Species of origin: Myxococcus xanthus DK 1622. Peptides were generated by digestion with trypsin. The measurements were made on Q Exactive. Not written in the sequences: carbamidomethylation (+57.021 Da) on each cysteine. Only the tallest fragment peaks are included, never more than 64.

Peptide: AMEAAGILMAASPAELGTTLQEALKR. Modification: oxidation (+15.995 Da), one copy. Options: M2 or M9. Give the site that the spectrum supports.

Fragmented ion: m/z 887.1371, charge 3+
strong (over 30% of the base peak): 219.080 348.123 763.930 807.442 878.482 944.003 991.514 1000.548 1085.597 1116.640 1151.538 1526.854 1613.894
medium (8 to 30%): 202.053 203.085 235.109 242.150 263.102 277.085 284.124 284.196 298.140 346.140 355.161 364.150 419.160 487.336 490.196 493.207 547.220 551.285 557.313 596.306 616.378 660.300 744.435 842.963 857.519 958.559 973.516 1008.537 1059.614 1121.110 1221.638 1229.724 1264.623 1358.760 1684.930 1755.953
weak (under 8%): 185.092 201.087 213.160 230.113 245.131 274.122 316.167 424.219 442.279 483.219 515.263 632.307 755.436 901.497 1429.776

The modification is located at M2, i.e. AM[+15.9949]EAAGILMAASPAELGTTLQEALKR. A modification at M2 accounts for b2 at 219.080, b3 at 348.123 and y19²⁺ at 1000.548, whereas one at M9 does not.

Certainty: 90%
Matched peaks: 185.092 (internal SP), 201.087 (internal EA), 203.085 (internal MA), 219.080 (b2), 230.113 (internal AAS), 242.150 (internal LQ), 245.131 (internal LM), 274.122 (internal MAA), 277.085 (internal M[+15.9949]E), 284.124 (b3-CH4SO), 284.196 (internal GIL), 298.140 (internal PAE), 316.167 (internal LMA), 348.123 (b3), 355.161 (b4-CH4SO), 419.160 (b4), 483.219 (b6-CH4SO), 487.336 (y4), 490.196 (b5), 547.220 (b6), 596.306 (b7-CH4SO), 616.378 (y5), 632.307 (a7), 660.300 (b7), 744.435 (y6), 763.930 (y14²⁺), 807.442 (y15²⁺), 842.963 (y16²⁺), 857.519 (y7), 878.482 (y17²⁺), 944.003 (y18²⁺), 958.559 (y8), 1000.548 (y19²⁺), 1059.614 (y9), 1085.597 (y21²⁺), 1116.640 (y10), 1121.110 (y22²⁺), 1229.724 (y11), 1358.760 (y12), 1429.776 (y13), 1526.854 (y14), 1613.894 (y15), 1684.930 (y16), 1755.953 (y17)